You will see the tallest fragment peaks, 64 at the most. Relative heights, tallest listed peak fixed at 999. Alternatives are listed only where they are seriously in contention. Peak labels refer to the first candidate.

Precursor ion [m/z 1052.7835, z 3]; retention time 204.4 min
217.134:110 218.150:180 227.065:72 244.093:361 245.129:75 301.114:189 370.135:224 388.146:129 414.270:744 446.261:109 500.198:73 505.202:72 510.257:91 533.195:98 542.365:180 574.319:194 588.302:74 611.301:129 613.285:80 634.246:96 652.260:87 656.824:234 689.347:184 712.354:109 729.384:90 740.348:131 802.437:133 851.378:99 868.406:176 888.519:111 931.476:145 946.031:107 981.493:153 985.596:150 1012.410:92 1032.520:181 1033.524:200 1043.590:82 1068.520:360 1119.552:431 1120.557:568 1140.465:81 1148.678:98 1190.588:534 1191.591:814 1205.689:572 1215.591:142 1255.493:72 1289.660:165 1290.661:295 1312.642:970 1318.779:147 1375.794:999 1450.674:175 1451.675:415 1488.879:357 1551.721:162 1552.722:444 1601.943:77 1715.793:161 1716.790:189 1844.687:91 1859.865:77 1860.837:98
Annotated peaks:
  218.150 y2
  510.257 y4
  611.301 y5
  740.348 y6
  868.406 y7
  981.493 y8
  1068.520 y9
  1215.591 y10
  1312.642 y11
  656.824 y11^2
  1012.410 b8
  1140.465 b9
  1255.493 b10
  1844.687 b16
  851.378 y7-17
Proposed peptide: C[Carboxymethyl]KLEEM[Oxidation]GFQDSDGDSQPFSLQETYEAK
Assignment confidence: 90%
Modifications: carboxymethylation on C1 and oxidation on M6 | Theoretical neutral mass: 3155.3223 Da | Error: +2.0 ppm | Intensity explained: 21% | Neutral mass: 3155.329 Da
Probably co-isolated: DQGSYTC[Carboxymethyl]VASTELDQDLAK (2+, m/z 1051.47): b2 244.093, b3 301.114, b4 388.146, y4 446.261, y5 574.319, b6 652.260, y6 689.347, y8 931.476, y9 1032.520, y10 1119.552, y11 1190.588, y12 1289.660, y13 1450.674, y14 1551.721

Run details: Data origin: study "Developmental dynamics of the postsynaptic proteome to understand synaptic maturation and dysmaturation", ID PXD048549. Species listed for the study: Callithrix jacchus and Mus musculus. Conditions of this sample: health: normal; time: adult; extract: postsynaptic density fraction. Enzyme used for proteolysis: trypsin. Fragmentation: HCD; instrument: Q Exactive HF-X.